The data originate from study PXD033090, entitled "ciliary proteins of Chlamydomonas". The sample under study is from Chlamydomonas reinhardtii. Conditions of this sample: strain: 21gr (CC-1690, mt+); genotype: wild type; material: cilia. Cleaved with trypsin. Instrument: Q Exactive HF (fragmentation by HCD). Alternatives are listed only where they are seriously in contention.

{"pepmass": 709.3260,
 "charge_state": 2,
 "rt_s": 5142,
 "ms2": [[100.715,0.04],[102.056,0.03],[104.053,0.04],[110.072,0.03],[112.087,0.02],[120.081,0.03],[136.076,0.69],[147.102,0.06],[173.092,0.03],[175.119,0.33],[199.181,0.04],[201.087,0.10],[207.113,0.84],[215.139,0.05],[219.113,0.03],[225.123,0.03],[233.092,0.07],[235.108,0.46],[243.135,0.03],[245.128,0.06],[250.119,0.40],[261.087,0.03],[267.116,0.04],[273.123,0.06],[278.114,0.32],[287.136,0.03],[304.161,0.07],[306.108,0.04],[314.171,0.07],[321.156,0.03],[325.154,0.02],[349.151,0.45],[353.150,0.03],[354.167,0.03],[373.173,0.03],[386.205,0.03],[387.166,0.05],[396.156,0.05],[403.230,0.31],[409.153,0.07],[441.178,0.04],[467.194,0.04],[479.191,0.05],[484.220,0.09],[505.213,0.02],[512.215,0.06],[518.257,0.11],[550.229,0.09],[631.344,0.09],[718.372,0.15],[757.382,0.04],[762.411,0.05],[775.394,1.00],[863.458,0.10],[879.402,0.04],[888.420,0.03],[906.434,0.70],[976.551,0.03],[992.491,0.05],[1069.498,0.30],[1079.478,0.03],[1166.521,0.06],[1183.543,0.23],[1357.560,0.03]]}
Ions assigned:
175.119  y1 +R
304.161  y2 +E
403.230  y3 +V
518.257  y4 +D
631.344  y5 +L
718.372  y6 +S
775.394  y7 +G
906.434  y8 +M
1069.498  y9 +Y
1183.543  y10 +N
235.108  b2 +AY
349.151  b3 +N
512.215  b4 +Y
287.136  y2-17
386.205  y3-17
757.382  y7-18
888.420  y8-18
1166.521  y10-17
207.113  a2
321.156  a3
484.220  a4
250.119  int. YN-28
278.114  int. YN
373.173  int. GSLD
409.153  int. NYM
441.178  int. YNY
102.056  immonium E
104.053  immonium M
112.087  immonium R-17
136.076  immonium Y
Putative peptide: AYNYMGSLDVER
Match probability: 0.99
Modified residues: none | Elemental formula: C61H92N16O21S | Mass error: +2.2 ppm | Explained intensity: 82% | Bonds covered: 10 of 11 | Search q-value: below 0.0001 | Protein match: MIR domain-containing protein (CHLRE_16g665450v5, A0A2K3CTW4) | Species: Chlamydomonas reinhardtii | Observed mass: 1416.637 Da | Residues the ladder does not order: A1-Y2